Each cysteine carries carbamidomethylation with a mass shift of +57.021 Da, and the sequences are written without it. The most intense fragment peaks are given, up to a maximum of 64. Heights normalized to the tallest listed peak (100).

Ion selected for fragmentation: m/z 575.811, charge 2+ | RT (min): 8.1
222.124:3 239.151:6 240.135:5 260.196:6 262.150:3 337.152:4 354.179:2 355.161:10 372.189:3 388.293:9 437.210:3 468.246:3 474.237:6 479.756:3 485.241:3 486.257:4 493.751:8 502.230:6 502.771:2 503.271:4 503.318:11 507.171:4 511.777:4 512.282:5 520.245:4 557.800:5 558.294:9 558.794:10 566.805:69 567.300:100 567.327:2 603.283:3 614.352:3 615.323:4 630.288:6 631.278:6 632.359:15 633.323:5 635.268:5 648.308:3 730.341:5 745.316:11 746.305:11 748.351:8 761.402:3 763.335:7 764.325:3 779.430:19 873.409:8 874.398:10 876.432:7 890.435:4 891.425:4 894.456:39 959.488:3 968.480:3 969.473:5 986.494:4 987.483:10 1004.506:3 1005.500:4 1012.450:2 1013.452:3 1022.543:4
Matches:
1. QKDFEDKLK: 99%
Modifications: none
Formula: C51H83N13O17
Monoisotopic mass: 1149.6030 Da
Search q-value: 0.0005
Observed mass: 1149.607 Da
Assignments:
b2-H2O 239.15
b2-NH3 240.14
y2 260.20
b3-H2O 354.18
b3-NH3 355.16
b3 372.19
y3 388.29
b7-H2O^2+ 437.21
int. EDKL 486.26
b8-H2O^2+ 493.75
b4-NH3 502.23
y8-H2O^2+ 502.77
y8-NH3^2+ 503.27
y4 503.32
int. DFED 507.17
y8^2+ 511.78
p-H2O^2+ 566.81
p-NH3^2+ 567.30
y5-H2O 614.35
y5-NH3 615.32
b5-H2O 630.29
b5-NH3 631.28
y5 632.36
b5 648.31
b6-H2O 745.32
b6-NH3 746.31
b6 763.34
y6 779.43
b7-H2O 873.41
b7-NH3 874.40
y7-H2O 876.43
b7 891.43
y7 894.46
b8-H2O 986.49
b8-NH3 987.48
b8 1004.51
y8 1022.54

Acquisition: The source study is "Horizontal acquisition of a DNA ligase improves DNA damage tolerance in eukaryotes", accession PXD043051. The sample was sourced from Adineta vaga. Sample details: material: whole animal soluble protein extract. Peptides were generated by digestion with trypsin. Data acquired on timsTOF Pro.